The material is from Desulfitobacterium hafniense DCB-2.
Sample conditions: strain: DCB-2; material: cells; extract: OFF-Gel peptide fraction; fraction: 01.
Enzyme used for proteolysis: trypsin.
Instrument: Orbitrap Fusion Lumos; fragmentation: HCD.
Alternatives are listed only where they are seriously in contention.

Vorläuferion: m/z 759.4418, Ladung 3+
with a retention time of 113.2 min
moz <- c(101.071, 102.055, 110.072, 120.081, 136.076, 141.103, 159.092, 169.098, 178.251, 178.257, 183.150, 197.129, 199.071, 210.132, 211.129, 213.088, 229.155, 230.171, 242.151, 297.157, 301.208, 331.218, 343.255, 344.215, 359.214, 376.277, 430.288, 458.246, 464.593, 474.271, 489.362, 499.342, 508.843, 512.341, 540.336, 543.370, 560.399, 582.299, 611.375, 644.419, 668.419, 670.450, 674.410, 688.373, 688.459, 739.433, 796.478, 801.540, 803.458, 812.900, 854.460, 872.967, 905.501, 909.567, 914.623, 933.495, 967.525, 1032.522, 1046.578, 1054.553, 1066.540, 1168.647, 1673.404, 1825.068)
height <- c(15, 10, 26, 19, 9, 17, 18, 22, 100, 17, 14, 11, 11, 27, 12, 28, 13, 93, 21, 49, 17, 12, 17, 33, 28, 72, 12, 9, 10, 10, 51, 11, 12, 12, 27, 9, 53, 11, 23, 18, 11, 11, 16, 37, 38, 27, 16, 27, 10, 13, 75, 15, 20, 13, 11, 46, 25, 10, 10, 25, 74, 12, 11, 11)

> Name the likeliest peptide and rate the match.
{"[TMT6plex]-NPVAQDPDPAQLIQALK[TMT6plex]": "very strong"}

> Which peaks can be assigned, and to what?
y1 = 376.277, y2 = 489.362, y3 = 560.399, y4 = 688.459, y5 = 801.540, y6 = 914.623, b1 = 344.215, b3 = 540.336, b4 = 611.375, b5 = 739.433, b6 = 854.460, b8 = 1066.540, y3-NH3 = 543.370, y4-H2O = 670.450, b7-H2O = 933.495, a3 = 512.341, internal PAQ = 297.157, immonium Q = 101.071, whole tag = 230.171

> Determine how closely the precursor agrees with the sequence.
Calculated m/z: 759.4387; error: +4.1 ppm.

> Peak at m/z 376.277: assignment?
The peak at m/z 376.277 is y1: the last residue (K), charge 1+.